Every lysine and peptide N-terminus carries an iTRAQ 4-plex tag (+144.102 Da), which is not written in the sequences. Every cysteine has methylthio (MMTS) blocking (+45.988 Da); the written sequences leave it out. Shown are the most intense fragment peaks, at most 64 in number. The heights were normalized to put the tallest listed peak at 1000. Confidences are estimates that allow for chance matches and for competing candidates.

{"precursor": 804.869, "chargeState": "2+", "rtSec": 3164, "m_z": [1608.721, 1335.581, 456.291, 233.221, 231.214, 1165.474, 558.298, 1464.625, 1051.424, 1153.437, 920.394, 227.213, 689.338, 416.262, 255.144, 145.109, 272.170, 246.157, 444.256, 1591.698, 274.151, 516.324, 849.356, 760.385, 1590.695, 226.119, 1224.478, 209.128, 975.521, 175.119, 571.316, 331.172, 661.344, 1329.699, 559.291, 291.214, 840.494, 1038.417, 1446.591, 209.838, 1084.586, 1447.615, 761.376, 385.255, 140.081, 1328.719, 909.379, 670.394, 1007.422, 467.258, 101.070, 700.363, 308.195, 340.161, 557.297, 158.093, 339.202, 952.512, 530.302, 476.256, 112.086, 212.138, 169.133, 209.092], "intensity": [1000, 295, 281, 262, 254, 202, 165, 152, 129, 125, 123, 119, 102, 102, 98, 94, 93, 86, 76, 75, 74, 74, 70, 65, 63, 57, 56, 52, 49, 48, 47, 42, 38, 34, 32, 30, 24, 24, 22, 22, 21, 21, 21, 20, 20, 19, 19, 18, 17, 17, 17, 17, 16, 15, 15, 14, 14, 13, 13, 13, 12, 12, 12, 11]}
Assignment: EGLNMACEN(deam)ALPR 0.99
Modified residues: deamidation on N9; Share of listed intensity explained: 69%; Bonds covered: 12 of 12; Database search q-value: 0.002
Interpreted peaks: 112.086 R-NH3 immonium, 145.109 cleaved tag, 158.093 y1-NH3, 175.119 y1, 246.157 a1, 255.144 y2-NH3, 272.170 y2, 274.151 b1, 331.172 b2, 385.255 y3, 416.262 a3, 444.256 b3, 456.291 y4, 530.302 a4, 558.298 b4, 571.316 y5, 661.344 a5, 689.338 b5, 700.363 y6, 760.385 b6, 849.356 y7, 909.379 b7, 920.394 y8, 1038.417 b8, 1051.424 y9, 1153.437 b9, 1165.474 y10, 1224.478 b10, 1335.581 y12, 1608.721 parent

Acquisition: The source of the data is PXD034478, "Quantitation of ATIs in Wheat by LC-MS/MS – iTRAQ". The study's record names Triticum aestivum and Triticum turgidum subsp. durum. Flour extracted with 50% 1-propanol/Tris/DTT (total extractable protein), acetone precipitation, trypsin digestion, iTRAQ 4-plex labelling, high-pH RP fractionation into 12 fractions, nanoLC on PepMap C18 with Q Exactive HF DDA. The sample: material: wholemeal flour (grain); extract: total extractable protein (50% 1-propanol, Tris-HCl, DTT), tryptic peptides; itraq mix: control cultivar (114, 116) and ATI-silenced line (115, 117). Enzyme used for proteolysis: trypsin. Measurements were performed with Q Exactive HF as the instrument.